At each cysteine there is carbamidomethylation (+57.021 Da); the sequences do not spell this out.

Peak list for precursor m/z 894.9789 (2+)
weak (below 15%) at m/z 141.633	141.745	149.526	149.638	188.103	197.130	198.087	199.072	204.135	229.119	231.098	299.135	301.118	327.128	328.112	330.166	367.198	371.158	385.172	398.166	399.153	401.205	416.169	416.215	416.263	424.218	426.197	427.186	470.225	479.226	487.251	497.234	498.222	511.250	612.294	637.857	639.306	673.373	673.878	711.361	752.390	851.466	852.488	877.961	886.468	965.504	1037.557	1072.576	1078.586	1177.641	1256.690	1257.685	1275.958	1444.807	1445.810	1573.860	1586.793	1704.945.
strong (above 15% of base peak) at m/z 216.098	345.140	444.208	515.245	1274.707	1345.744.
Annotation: y2 (204.135); y3 (367.198); y4 (424.218); y5 (511.250); y6 (639.306); y7 (752.390); y8 (851.466); y9 (965.504); y10 (1078.586); y11 (1177.641); y12 (1274.707); y12^2+ (637.857); y13 (1345.744); y13^2+ (673.373); y14 (1444.807); y15 (1573.860); b2 (216.098); b3 (345.140); b4 (444.208); b5 (515.245); b6 (612.294); b7 (711.361); b10 (1037.557); y12-H2O (1256.690); y12-NH3 (1257.685); b2-H2O (198.087); b2-NH3 (199.072); b3-H2O (327.128); b3-NH3 (328.112); b4-H2O (426.197); b4-NH3 (427.186); b5-H2O (497.234); b5-NH3 (498.222); a2 (188.103); a4 (416.215); a5 (487.251); precursor-NH3^2+ (886.468); internal-PV (197.130); internal-EV (229.119); internal-TE (231.098); internal-TEV (330.166); internal-TEVA (401.205); y14 M+1 (1445.810)
Top hit: NTEVAPVINVLQSGYGK
ID confidence: confident, 99%
Modified residues: none
Molecular formula: C79H129N21O26
Error: +0.8 ppm
Explained intensity: 90%
Bond coverage: 14 of 16
Measured neutral mass: 1787.943 Da
Order taken from the database: N1-T2, G16-K17

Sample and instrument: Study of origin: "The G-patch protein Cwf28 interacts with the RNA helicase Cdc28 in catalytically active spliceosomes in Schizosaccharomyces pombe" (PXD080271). The sample is from Schizosaccharomyces pombe. The sample: strain: h- cwf28-TAP::KanMX4; genotype: Cwf28 C-terminally TAP-tagged; material: tandem affinity purification eluate from cells; treatment: bait: Cwf28-TAP; medium: YE + 5S, 32 °C; extract: tandem affinity purification, tryptic digest. Digestion was done with trypsin. Which instrument and fragmentation? LTQ Orbitrap Elite and HCD.